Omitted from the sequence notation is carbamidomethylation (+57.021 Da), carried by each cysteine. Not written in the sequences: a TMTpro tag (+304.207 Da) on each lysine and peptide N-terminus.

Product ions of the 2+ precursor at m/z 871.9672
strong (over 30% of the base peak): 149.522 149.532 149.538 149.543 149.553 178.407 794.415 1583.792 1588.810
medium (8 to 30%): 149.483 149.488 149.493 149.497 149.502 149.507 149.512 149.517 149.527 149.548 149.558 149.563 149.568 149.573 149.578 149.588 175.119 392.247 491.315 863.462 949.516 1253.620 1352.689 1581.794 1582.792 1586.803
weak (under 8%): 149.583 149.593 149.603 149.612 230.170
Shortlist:
* SVTLEDLYNGATR | 65%
Peak annotations:
175.119 y1
794.415 y7
392.247 b1
491.315 b2
949.516 b6

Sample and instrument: This sample is of Homo sapiens origin. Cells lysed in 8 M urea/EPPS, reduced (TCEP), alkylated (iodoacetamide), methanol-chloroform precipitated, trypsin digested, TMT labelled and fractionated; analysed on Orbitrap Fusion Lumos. The protease used was trypsin. Run on Orbitrap Fusion Lumos, fragmented with HCD.